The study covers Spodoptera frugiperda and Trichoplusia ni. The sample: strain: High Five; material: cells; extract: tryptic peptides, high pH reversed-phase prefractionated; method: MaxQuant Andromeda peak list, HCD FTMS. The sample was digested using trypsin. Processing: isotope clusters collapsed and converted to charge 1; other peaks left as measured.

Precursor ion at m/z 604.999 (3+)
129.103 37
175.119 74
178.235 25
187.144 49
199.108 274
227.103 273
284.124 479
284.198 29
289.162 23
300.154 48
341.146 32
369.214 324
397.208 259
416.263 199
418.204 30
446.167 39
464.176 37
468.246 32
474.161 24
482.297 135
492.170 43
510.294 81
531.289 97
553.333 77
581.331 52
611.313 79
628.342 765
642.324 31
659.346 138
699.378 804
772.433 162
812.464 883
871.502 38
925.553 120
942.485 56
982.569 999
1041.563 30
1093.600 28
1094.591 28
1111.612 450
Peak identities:
| m/z | ion |
|---|---|
| 175.119 | y(1) +R |
| 289.162 | y(2) +N |
| 418.204 | y(3) +E |
| 531.289 | y(4) +L |
| 659.346 | y(5) +Q |
| 772.433 | y(6) +L |
| 871.502 | y(7) +V |
| 942.485 | b(8) |
| 1041.563 | b(9) +V |
| 642.324 | y(5)-NH3 |
| 468.246 | b(4)-NH3 |
| 581.331 | b(5)-NH3 |
Leading candidate: LKQDIESQVLQLENR 90%
Mods: none
Explained intensity: 10%